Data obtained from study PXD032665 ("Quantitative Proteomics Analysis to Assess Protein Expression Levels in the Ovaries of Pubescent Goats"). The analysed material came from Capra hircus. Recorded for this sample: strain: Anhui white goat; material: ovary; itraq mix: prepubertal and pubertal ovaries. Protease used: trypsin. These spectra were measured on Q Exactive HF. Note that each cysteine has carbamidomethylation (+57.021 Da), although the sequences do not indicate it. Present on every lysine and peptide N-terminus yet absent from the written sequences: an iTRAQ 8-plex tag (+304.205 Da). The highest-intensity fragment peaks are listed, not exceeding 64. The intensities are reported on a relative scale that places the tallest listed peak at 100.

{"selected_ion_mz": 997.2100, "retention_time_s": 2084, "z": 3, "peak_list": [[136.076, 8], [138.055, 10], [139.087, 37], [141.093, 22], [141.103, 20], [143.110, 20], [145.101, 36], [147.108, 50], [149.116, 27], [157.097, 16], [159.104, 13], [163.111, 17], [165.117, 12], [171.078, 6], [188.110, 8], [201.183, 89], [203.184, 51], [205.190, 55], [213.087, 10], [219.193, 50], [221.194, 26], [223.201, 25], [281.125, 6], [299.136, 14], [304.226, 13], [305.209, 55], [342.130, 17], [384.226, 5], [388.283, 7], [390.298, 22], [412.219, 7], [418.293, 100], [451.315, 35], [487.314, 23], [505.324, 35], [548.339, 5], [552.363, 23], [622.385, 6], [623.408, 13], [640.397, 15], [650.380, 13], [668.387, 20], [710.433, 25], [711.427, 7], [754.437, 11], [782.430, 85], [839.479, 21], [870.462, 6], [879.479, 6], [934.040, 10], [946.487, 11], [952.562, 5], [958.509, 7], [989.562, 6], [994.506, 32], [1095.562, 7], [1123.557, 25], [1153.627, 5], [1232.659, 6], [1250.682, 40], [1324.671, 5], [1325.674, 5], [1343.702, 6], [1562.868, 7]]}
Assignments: y1 +K (451.315) | y2 +T (552.363) | y3 +A (623.408) | y4 +S (710.433) | y5 +E (839.479) | y6 +I (952.562) | y8 +SN (1153.627) | y9 +P (1250.682) | y12^2+ +PSK (934.040) | b1 +I (418.293) | b2 +S (505.324) | b3 +Y (668.387) | b4 +N (782.430) | b5 +P (879.479) | b6 +D (994.506) | b7 +E (1123.557) | b10^2+ +PSK (870.462) | y9-H2O (1232.659) | y13-H2O^2+ (989.562) | b2-H2O (487.314) | b3-H2O (650.380) | a1 (390.298) | a3 (640.397) | a4 (754.437) | a7 (1095.562) | PD internal (213.087) | PSN-H2O internal (281.125) | PSN internal (299.136) | PDE internal (342.130) | PSNI internal (412.219) | PDEPSK internal (958.509) | imm. Y (136.076) | tag ion (305.209)
Ranking:
  ISYNPDEPSKPSNIESATK	confident, 99%
Modified residues: only the fixed ones | Formula: C110[13C]21H213N32[15N]3O43 | Theoretical neutral mass: 2988.6172 Da | Explained intensity: 52% | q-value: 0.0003 | Precursor neutral mass: 2988.608 Da | Order taken from the database: P8-K10, S12-N13